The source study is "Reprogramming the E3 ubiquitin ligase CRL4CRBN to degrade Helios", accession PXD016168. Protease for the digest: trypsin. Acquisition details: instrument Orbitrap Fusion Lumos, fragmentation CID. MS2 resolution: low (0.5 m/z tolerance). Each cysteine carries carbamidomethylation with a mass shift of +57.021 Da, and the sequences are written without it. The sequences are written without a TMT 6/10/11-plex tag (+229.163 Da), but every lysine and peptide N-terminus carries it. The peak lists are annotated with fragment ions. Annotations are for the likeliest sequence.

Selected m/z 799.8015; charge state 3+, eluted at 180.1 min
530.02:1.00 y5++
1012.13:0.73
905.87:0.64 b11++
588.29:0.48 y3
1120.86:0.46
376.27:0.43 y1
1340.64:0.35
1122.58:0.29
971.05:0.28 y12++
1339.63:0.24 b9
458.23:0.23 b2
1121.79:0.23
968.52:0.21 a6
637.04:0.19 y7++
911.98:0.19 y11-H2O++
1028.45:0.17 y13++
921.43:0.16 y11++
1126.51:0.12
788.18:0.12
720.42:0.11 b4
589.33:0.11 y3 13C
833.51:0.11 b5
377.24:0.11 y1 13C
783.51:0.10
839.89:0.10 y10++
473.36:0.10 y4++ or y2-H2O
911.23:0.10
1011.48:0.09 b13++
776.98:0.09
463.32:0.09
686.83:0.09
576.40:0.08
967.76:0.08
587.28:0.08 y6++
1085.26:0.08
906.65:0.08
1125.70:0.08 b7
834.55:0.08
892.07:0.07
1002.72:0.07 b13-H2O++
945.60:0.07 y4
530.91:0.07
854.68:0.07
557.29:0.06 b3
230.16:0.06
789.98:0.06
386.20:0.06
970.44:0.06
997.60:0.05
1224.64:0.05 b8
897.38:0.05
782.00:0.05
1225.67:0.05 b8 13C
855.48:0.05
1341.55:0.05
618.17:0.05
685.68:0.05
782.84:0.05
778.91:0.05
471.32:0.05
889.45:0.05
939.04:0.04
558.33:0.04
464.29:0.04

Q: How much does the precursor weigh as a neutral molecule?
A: Result 2396.383 Da; calc: (m/z − 1.00728) × 3.

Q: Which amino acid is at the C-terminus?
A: Lysine, i.e. K.

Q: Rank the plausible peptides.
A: IDVYLYEVDIKPDK (99%)

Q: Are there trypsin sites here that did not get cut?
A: It has none.

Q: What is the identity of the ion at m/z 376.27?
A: Ion y1 is the peak at m/z 376.27: the last residue (K), charge 1+.

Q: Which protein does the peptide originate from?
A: Protein argonaute-3 (AGO3, Q9H9G7), residues 44 to 57.